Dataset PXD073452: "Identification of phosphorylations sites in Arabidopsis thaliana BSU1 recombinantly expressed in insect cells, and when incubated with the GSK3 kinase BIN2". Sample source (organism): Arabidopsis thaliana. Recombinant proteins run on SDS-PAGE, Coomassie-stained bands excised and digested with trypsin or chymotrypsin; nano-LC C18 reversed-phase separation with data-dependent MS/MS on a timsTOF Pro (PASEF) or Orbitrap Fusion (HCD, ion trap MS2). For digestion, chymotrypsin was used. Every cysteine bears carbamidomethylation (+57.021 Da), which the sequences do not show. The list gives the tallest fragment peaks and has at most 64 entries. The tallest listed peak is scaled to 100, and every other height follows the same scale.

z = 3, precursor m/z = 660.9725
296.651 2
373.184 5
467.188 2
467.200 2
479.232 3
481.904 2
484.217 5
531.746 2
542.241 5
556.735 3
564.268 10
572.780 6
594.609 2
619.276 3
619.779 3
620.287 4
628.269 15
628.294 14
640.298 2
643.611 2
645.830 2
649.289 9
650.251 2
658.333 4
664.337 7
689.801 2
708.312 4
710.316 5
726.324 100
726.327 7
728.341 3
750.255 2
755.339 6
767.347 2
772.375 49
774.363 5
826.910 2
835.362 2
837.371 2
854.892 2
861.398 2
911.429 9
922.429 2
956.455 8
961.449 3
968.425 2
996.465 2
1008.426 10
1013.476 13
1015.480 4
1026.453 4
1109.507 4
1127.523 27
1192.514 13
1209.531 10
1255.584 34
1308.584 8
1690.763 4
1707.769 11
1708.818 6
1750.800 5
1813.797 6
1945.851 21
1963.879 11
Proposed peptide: SWDRLNPSGNQPSGRM(+15.99)Y
Match probability: 99%
Alternatives: none
Monoisotopic mass: 1979.8908 Da
Precursor error: +2.5 ppm
Measured neutral mass: 1979.896 Da
Residues the ladder does not order: S1-W2, D3-L5, P12-S13, G14-R15, M16-Y17
Explained peaks: 484.22 (internal PSGNQ); 542.24 (y4); 556.74 (y10^2); 564.27 (b10^2); 619.78 (b11-NH3^2); 620.29 (b11-NH3^2 13C); 628.29 (b11^2); 658.33 (b5); 708.31 (y6-H2O); 710.32 (y13-NH3^2); 726.32 (y6); 755.34 (b6-NH3); 772.38 (b6); 826.91 (b15^2); 837.37 (y7-NH3); 956.46 (b8); 961.45 (y9-CH4SO); 968.43 (y8); 996.47 (b9-NH3); 1008.43 (y9-NH3); 1013.48 (b9); 1109.51 (b10-H2O); 1127.52 (b10); 1192.51 (y11-NH3); 1209.53 (y11); 1255.58 (b11); 1690.76 (y15-NH3); 1707.77 (y15)